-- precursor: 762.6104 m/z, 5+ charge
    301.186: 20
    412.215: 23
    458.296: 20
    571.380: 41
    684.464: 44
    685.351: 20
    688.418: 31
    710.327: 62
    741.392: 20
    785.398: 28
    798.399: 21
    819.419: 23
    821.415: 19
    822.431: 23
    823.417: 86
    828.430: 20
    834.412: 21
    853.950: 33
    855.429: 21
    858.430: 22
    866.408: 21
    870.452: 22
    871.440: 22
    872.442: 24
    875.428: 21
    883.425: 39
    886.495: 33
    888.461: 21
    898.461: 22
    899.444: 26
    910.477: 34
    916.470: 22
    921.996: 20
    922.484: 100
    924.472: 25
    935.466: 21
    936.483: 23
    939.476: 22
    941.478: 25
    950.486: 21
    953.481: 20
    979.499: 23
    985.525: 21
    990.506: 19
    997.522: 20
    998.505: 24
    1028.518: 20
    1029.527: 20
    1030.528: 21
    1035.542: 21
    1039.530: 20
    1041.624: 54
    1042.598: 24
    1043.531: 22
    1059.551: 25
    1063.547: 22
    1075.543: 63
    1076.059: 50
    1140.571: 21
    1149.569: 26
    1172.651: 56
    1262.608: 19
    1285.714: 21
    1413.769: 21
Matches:
1. VDHVQMIVLDEADKLLSQDFVQIMEDIILTLPK, probability 90%
PTMs: none
Elemental formula: C171H282N40O53S2
Calculated monoisotopic mass: 3808.0042 Da
Explained intensity: 36%
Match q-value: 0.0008
Species: Mus musculus
Stretches of unproven order: V1-M6, L9-L15, S17-D19, F20-I23, E25-I27, T30-K33
Identified fragments:
* 458.30 = y4+
* 571.38 = y5+
* 684.46 = y6+
* 1041.62 = y9+
* 1172.65 = y10+
* 710.33 = b6+
* 823.42 = b7+
* 412.22 = b7++
* 922.48 = b8+
* 853.95 = b15++
* 910.48 = b16++
* 1075.54 = b19++
* 1262.61 = b11-NH3+
* 1140.57 = b20-NH3++

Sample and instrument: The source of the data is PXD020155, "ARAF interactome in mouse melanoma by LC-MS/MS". Sample organism: Mus musculus. Sample details: strain: NRAS-mutated mouse melanoma cells; material: cultured melanoma cells; medium: HAM F-12 with 10% fetal bovine serum; extract: anti-ARAF immunoprecipitation, on-bead tryptic digest. Digestion protease: trypsin. MS/MS on Q Exactive HF-X, fragmentation by HCD.